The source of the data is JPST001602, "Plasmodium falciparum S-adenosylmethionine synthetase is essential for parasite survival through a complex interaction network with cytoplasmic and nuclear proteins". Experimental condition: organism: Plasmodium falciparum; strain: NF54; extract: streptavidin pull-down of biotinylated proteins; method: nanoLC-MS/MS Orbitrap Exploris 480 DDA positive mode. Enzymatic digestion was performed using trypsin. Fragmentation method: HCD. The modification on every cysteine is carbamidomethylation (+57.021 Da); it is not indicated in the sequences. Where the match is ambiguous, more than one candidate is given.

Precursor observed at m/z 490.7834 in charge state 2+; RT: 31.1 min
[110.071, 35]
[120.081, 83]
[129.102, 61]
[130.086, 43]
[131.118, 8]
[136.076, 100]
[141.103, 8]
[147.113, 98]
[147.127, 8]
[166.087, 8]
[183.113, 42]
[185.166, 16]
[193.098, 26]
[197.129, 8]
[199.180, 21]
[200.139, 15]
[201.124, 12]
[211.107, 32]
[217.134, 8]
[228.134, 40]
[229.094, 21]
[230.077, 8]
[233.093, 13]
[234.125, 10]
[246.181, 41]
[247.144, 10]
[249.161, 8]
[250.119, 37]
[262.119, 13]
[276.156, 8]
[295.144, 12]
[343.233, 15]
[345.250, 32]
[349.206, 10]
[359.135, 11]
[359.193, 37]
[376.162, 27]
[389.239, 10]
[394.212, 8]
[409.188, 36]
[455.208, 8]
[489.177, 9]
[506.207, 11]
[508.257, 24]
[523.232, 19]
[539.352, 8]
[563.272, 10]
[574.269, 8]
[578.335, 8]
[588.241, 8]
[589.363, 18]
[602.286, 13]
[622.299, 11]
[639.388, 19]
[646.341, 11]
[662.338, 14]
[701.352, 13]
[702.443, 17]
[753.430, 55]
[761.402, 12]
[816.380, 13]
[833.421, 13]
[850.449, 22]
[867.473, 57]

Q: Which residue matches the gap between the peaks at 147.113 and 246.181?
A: The peaks are 99.068 apart, matching valine (V) with residue mass 99.068.

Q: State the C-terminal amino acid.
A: Lysine, symbol K.

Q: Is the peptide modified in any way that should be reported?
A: No, none to report.

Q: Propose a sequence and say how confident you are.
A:
1. LNNFFVVK, very strong, 99%

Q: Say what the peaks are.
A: 120.081 [imm(F)] | 129.102 [y1-H2O] | 130.086 [y1-NH3] | 147.113 [y1] | 200.139 [a2] | 211.107 [b2-NH3] | 228.134 [b2] | 246.181 [y2] | 345.250 [y3] | 376.162 [internal NNF] | 394.212 [internal FFV] | 409.188 [internal NFF] | 508.257 [internal NFFV] | 523.232 [internal NNFF] | 639.388 [y5] | 753.430 [y6] | 850.449 [y7-NH3] | 867.473 [y7]

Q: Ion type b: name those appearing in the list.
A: b2.

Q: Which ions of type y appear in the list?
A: y1, y2, y3, y5, y6 and y7.

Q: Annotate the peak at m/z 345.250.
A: Identity of m/z 345.250: y3 - the last 3 residues (VVK), charge 1+.

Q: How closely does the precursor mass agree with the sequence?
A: The m/z calculates to 490.7818, so the error is +3.2 ppm.